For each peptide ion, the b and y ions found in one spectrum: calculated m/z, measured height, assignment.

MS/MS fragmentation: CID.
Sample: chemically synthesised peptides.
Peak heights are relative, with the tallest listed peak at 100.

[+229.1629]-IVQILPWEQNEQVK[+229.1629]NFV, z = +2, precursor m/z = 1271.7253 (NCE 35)
	442.3227 [12] [b2]
	570.3813 [58] [b3]
	683.4653 [70] [b4]
	736.4555 [18] [y4]
	796.5494 [100] [b5]
	825.4279 [2] [y11^2]
	835.5239 [7] [y5]
	873.9543 [7] [y12^2]
	893.6022 [2] [b6]
	930.4963 [4] [y13^2]
	963.5825 [10] [y6]
	987.0383 [5] [y14^2]
	1051.0676 [10] [y15^2]
	1079.6815 [8] [b7]
	1082.6301 [23] [b14^2]
	1092.6251 [10] [y7]
	1100.6018 [7] [y16^2]
	1139.6516 [31] [b15^2]
	1206.6680 [14] [y8]
	1208.7241 [37] [b8]
	1213.1858 [7] [b16^2]
	1334.7266 [11] [y9]
	1336.7826 [8] [b9]
	1450.8256 [2] [b10]
	1463.7692 [7] [y10]
	1579.8682 [5] [b11]
	1649.8485 [5] [y11]
	1707.9268 [4] [b12]
	1746.9012 [75] [y12]
	1806.9951 [2] [b13]
	1859.9854 [14] [y13]
	1973.0693 [5] [y14]

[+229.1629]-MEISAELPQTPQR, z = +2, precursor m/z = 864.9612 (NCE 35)
	361.2107 [19] [b1]
	400.2303 [16] [y3]
	484.7616 [2] [y8^2]
	490.2533 [72] [b2]
	501.2780 [6] [y4]
	603.3373 [37] [b3]
	629.3365 [3] [y5]
	690.3694 [30] [b4]
	726.3893 [100] [y6]
	761.4065 [26] [b5]
	839.4734 [81] [y7]
	890.4491 [96] [b6]
	968.5160 [25] [y8]
	1003.5331 [97] [b7]
	1039.5531 [22] [y9]
	1100.5859 [2] [b8]
	1126.5851 [72] [y10]
	1228.6445 [17] [b9]
	1239.6692 [49] [y11]
	1329.6921 [13] [b10]
	1368.7118 [29] [y12]
	1554.8035 [6] [b12]

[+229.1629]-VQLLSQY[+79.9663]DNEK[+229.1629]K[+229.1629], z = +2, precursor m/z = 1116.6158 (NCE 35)
	329.2386 [7] [b1]
	376.2757 [13] [y1]
	457.2972 [20] [b2]
	570.3813 [32] [b3]
	683.4653 [33] [b4]
	731.8708 [1] [y7^2]
	733.5336 [28] [y2]
	770.4974 [8] [b5]
	775.3868 [54] [y8^2]
	862.5762 [9] [y3]
	888.4709 [5] [y10^2]
	898.5559 [11] [b6]
	928.9816 [8] [b11^2]
	952.5002 [1] [y11^2]
	976.6191 [100] [y4]
	1091.6461 [9] [y5]
	1141.5856 [4] [b7]
	1256.6125 [57] [b8]
	1334.6758 [10] [y6]
	1370.6555 [2] [b9]
	1499.6980 [9] [b10]
	1549.7664 [25] [y8]
	1662.8505 [8] [y9]
	1775.9344 [5] [y10]
	1856.9559 [4] [b11]

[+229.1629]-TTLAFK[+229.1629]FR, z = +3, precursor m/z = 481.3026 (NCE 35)
	175.1190 [14] [y1]
	322.1874 [4] [y2]
	331.2179 [5] [b1]
	340.2263 [2] [y3^2]
	413.7605 [8] [y4^2]
	432.2656 [11] [b2]
	449.2790 [5] [y5^2]
	505.8211 [10] [y6^2]
	545.3496 [17] [b3]
	556.3449 [18] [y7^2]
	560.8602 [100] [b6^2]
	616.3867 [22] [b4]
	634.3943 [66] [b7^2]
	679.4453 [2] [y3]
	763.4551 [5] [b5]
	826.5137 [2] [y4]
	897.5508 [2] [y5]
	1111.6825 [2] [y7]

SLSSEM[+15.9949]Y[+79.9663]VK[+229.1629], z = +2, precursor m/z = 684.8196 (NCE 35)
	288.1554 [2] [b3]
	375.1874 [4] [b4]
	376.2757 [71] [y1]
	433.2083 [21] [y4^2]
	475.3441 [37] [y2]
	504.2300 [5] [b5]
	541.2455 [30] [y6^2]
	584.7616 [100] [y7^2]
	641.3036 [10] [y8^2]
	651.2654 [7] [b6]
	718.3738 [29] [y3]
	865.4092 [38] [y4]
	894.2951 [10] [b7]
	993.3635 [20] [b8]
	994.4518 [11] [y5]
	1081.4839 [7] [y6]
	1168.5159 [4] [y7]

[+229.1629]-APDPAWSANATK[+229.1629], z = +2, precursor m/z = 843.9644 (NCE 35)
	301.2073 [14] [b1]
	376.2757 [4] [y1]
	398.2601 [1] [b2]
	477.3234 [6] [y2]
	513.2870 [87] [b3]
	548.3605 [4] [y3]
	587.8245 [3] [y9^2]
	610.3398 [1] [b4]
	662.4034 [6] [y4]
	681.3769 [3] [b5]
	693.8644 [7] [y11^2]
	733.4406 [5] [y5]
	820.4726 [14] [y6]
	867.4562 [3] [b6]
	954.4882 [1] [b7]
	1006.5519 [7] [y7]
	1139.5682 [2] [b9]
	1174.6418 [100] [y9]
	1210.6053 [2] [b10]
	1311.6531 [2] [b11]
	1386.7214 [18] [y11]

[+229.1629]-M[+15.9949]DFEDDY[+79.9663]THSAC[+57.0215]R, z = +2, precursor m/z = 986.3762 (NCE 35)
	335.1496 [4] [y2]
	366.1663 [1] [y6^2]
	377.2056 [8] [b1]
	406.1867 [5] [y3]
	487.6811 [2] [y7^2]
	492.2325 [27] [b2]
	493.2188 [22] [y4]
	602.7081 [2] [y9^2]
	630.2776 [20] [y5]
	639.3010 [6] [b3]
	667.2294 [2] [y10^2]
	731.3253 [20] [y6]
	740.2705 [5] [b9^2]
	740.7636 [2] [y11^2]
	768.3436 [22] [b4]
	783.7865 [3] [b10^2]
	798.2770 [2] [y12^2]
	819.3051 [52] [b11^2]
	883.3705 [70] [b5]
	899.3204 [14] [b12^2]
	974.3550 [56] [y7]
	998.3975 [35] [b6]
	1089.3820 [100] [y8]
	1204.4089 [38] [y9]
	1241.4271 [7] [b7]
	1333.4514 [6] [y10]
	1342.4747 [5] [b8]
	1479.5337 [9] [b9]
	1480.5199 [60] [y11]
	1566.5657 [3] [b10]
	1595.5469 [13] [y12]
	1637.6028 [3] [b11]
	1797.6335 [3] [b12]

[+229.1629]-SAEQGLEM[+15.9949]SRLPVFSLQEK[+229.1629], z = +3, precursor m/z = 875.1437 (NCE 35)
	376.2757 [50] [y1]
	517.2819 [50] [b3]
	833.4930 [50] [y5]
	840.4713 [100] [y12^2]
	944.4886 [50] [b7]
	1124.5776 [50] [b18^2]
	1176.6826 [50] [y8]

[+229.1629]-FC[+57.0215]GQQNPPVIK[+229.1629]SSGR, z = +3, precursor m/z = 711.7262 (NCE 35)
	319.1725 [2] [y3]
	377.2386 [11] [b1]
	382.2348 [7] [y5^2]
	406.2045 [4] [y4]
	438.7769 [5] [y6^2]
	488.3111 [5] [y7^2]
	537.2693 [23] [b2]
	585.3638 [100] [y9^2]
	594.2907 [12] [b3]
	642.3853 [16] [y10^2]
	722.3493 [20] [b4]
	763.4623 [7] [y5]
	770.4438 [5] [y12^2]
	798.9546 [14] [y13^2]
	850.4079 [23] [b5]
	864.4870 [12] [b11^2]
	876.5464 [9] [y6]
	878.9699 [27] [y14^2]
	908.0030 [2] [b12^2]
	951.5190 [5] [b13^2]
	964.4508 [61] [b6]
	975.6149 [5] [y7]
	980.0298 [21] [b14^2]
	1072.6676 [20] [y8]
	1169.7203 [20] [y9]
	1257.6248 [2] [b9]
	1283.7633 [4] [y10]
	1370.7089 [2] [b10]

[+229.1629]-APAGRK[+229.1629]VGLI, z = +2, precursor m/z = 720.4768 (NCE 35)
	301.2073 [40] [b1]
	302.2074 [4] [y3]
	398.2601 [2] [b2]
	457.8211 [2] [y6^2]
	469.2972 [4] [b3]
	486.3318 [2] [y7^2]
	520.3425 [16] [b6^2]
	521.8503 [1] [y8^2]
	526.3187 [3] [b4]
	569.8767 [81] [b7^2]
	598.3874 [27] [b8^2]
	654.9294 [44] [b9^2]
	682.4198 [8] [b5]
	758.5338 [13] [y5]
	914.6348 [2] [y6]
	971.6563 [7] [y7]
	1042.6935 [3] [y8]
	1138.7461 [5] [b7]
	1139.7462 [100] [y9]

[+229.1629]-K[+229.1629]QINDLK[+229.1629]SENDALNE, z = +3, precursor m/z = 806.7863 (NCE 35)
	262.1034 [5] [y2]
	358.2470 [10] [b2^2]
	414.7890 [10] [b3^2]
	471.8105 [15] [b4^2]
	529.3240 [100] [b5^2]
	585.8660 [10] [b6^2]
	587.4281 [15] [b1]
	715.4867 [5] [b2]
	764.4949 [60] [b7^2]
	828.5707 [5] [b3]
	872.5322 [20] [b9^2]
	916.4654 [10] [y14^2]
	929.5537 [25] [b10^2]
	987.0672 [50] [b11^2]
	1022.5858 [95] [b12^2]
	1057.6406 [25] [b5]
	1079.1278 [70] [b13^2]
	1136.1492 [5] [b14^2]
	1248.6270 [5] [y9]
	1361.7109 [20] [y10]

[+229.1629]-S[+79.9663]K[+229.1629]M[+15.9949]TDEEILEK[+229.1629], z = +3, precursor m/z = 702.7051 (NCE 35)
	309.7048 [1] [y3^2]
	366.2469 [1] [y4^2]
	376.2757 [52] [y1]
	377.7169 [15] [b2^2]
	397.1686 [9] [b1]
	451.2346 [8] [b3^2]
	495.2895 [2] [y6^2]
	501.7584 [15] [b4^2]
	505.3183 [62] [y2]
	559.2719 [80] [b5^2]
	603.3268 [29] [y8^2]
	618.4024 [100] [y3]
	623.7932 [18] [b6^2]
	676.8445 [28] [y9^2]
	688.3145 [49] [b7^2]
	731.4865 [51] [y4]
	744.8565 [66] [b8^2]
	754.4265 [2] [b2]
	801.3986 [48] [b9^2]
	855.4734 [24] [y10^2]
	860.5291 [25] [y5]
	865.9199 [27] [b10^2]
	901.4619 [2] [b3]
	989.5717 [83] [y6]
	1104.5986 [10] [y7]
	1117.5365 [4] [b5]
	1205.6462 [5] [y8]
	1246.5791 [18] [b6]

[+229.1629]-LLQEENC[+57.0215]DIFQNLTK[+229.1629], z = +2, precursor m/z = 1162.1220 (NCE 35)
	343.2543 [11] [b1]
	376.2757 [17] [y1]
	456.3383 [24] [b2]
	477.3234 [27] [y2]
	584.3969 [28] [b3]
	590.4075 [20] [y3]
	604.3478 [1] [y8^2]
	684.3632 [2] [y9^2]
	704.4504 [32] [y4]
	713.4395 [31] [b4]
	832.5090 [18] [y5]
	842.4821 [35] [b5]
	956.5250 [25] [b6]
	979.5774 [58] [y6]
	990.9985 [2] [y14^2]
	1092.6615 [79] [y7]
	1116.5557 [19] [b7]
	1207.6884 [23] [y8]
	1231.5826 [100] [b8]
	1344.6666 [40] [b9]
	1367.7190 [19] [y9]
	1481.7620 [26] [y10]
	1491.7351 [24] [b10]
	1610.8046 [17] [y11]
	1619.7937 [20] [b11]
	1733.8365 [15] [b12]
	1739.8472 [16] [y12]
	1846.9207 [14] [b13]
	1867.9058 [7] [y13]
	1947.9684 [9] [b14]
	1980.9899 [12] [y14]

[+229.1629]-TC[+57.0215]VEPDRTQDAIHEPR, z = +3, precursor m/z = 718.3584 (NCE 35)
	272.1717 [48] [y2]
	331.2179 [4] [b1]
	401.2143 [2] [y3]
	483.2436 [4] [y8^2]
	491.2485 [7] [b2]
	533.7675 [2] [y9^2]
	538.2732 [5] [y4]
	544.2738 [8] [b7^2]
	590.3170 [15] [b3]
	594.7977 [3] [b8^2]
	611.8180 [40] [y10^2]
	651.3573 [6] [y5]
	658.8270 [9] [b9^2]
	669.3315 [6] [y11^2]
	719.3596 [1] [b4]
	722.3944 [20] [y6]
	751.8589 [10] [b11^2]
	782.3792 [2] [y13^2]
	808.4010 [12] [b12^2]
	816.4123 [2] [b5]
	831.9133 [10] [y14^2]
	837.4213 [3] [y7]
	876.9305 [40] [b13^2]
	911.9286 [7] [y15^2]
	931.4393 [25] [b6]
	941.4518 [100] [b14^2]
	965.4799 [1] [y8]
	989.9781 [3] [b15^2]
	1066.5276 [4] [y9]
	1188.5880 [1] [b8]
	1431.6736 [3] [b10]
	1615.7947 [3] [b12]